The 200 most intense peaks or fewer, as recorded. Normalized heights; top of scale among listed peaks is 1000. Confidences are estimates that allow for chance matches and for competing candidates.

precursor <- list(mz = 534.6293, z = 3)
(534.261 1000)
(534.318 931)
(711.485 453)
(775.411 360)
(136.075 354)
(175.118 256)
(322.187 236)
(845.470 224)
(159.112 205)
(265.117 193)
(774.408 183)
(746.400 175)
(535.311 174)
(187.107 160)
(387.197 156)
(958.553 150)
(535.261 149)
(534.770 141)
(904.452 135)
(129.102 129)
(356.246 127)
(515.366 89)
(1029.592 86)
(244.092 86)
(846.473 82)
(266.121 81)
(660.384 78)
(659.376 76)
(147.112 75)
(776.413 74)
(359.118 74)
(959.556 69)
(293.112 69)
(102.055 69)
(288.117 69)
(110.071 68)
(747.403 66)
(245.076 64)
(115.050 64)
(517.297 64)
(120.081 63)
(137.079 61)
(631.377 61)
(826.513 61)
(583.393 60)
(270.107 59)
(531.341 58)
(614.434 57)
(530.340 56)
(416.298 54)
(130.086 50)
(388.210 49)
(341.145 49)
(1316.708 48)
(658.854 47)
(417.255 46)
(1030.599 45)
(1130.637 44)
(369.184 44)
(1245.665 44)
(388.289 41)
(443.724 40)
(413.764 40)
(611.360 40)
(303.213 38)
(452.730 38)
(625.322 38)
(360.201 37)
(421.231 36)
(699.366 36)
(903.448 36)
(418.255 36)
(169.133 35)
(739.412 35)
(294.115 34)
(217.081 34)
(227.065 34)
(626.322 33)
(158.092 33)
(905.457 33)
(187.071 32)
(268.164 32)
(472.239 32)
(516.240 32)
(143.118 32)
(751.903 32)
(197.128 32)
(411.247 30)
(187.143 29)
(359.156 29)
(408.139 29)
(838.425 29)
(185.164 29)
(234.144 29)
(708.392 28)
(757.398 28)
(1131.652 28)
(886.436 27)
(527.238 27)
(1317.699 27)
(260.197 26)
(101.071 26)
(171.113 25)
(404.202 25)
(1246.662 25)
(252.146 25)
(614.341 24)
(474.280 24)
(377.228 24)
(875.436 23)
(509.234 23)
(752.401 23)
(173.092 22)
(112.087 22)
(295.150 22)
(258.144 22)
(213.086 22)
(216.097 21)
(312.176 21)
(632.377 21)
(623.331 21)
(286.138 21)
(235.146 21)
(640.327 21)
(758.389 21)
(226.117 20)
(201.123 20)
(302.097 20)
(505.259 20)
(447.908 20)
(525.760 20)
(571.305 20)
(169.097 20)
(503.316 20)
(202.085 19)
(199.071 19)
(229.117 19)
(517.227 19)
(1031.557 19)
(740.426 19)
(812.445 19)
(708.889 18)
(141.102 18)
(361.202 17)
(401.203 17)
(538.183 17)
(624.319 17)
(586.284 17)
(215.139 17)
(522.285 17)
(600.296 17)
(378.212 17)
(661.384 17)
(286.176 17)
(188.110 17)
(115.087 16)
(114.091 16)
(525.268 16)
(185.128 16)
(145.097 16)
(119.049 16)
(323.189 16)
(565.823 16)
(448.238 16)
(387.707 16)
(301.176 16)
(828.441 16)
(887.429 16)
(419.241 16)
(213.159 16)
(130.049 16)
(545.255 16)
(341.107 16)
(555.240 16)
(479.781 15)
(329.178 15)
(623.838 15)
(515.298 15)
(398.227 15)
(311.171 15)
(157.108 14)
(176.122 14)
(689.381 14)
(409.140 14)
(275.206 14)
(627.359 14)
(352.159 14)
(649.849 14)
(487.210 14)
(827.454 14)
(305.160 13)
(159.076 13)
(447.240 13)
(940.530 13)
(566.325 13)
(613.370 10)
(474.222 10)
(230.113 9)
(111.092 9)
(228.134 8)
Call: VSVADTALVDQDKLK
Certainty: 0.99
Calculated monoisotopic mass: 1600.8672 Da; Precursor error: -0.7 ppm; Explained intensity: 23%; Bonds covered: 14 of 14; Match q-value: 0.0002; Protein match: PTS system glucose-specific EIICB component (VC_2013, Q9KQI5); Protein positions: 449-463; Measured neutral mass: 1600.866 Da; Stretches of unproven order: none
What each peak is: 845.47 (y7) | 159.11 (a2) | 746.40 (y6) | 187.11 (b2) | 958.55 (y8) | 129.10 (y1-18) | 1029.59 (y9) | 846.47 (y7 iso1) | 147.11 (y1) | 359.12 (int DQD) | 959.56 (y8 iso1) | 288.12 (int ADT) | 747.40 (y6 iso1) | 631.38 (y5) | 270.11 (int ADT-18) | 130.09 (y1-17) | 1316.71 (y12) | 658.85 (y12^2) | 1030.60 (y9 iso1) | 1130.64 (y10) | 1245.67 (y11) | 388.29 (y3) | 268.16 (b3-18) | 472.24 (b5) | 751.90 (y14^2) | 359.16 (int ADTA) | 708.39 (y13^2) | 260.20 (y2) | 101.07 (Q immonium) | 1246.66 (y11 iso1) | 752.40 (y14^2 iso1) | 258.14 (int SVA) | 632.38 (y5 iso1) | 623.33 (y11^2) | 286.14 (int VAD) | 169.10 (b2-18) | 503.32 (y4) | 708.89 (y13^2 iso1) | 401.20 (int DTAL) | 286.18 (b3) | 188.11 (b2 iso1) | 565.82 (y10^2) | 828.44 (y7-17) | 479.78 (y8^2) | 623.84 (y11^2 iso1) | 515.30 (y9^2) | 649.85 (y12-18^2) | 487.21 (int DQDK) | 827.45 (y7-18) | 566.33 (y10^2 iso1) | 613.37 (y5-18)

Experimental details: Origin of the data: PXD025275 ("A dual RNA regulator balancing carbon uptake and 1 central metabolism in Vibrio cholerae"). Species of origin: Vibrio cholerae O1 biovar El Tor str. N16961. Anti-FLAG co-immunoprecipitation from mid-log LB cultures; SP3 cleanup, reduction, alkylation, trypsin digestion; nanoLC on Acclaim PepMap C18 (50 cm) coupled to Q Exactive Plus; Proteome Discoverer SequestHT search. Peptides were generated by digestion with trypsin. Setup: Q Exactive Plus, HCD.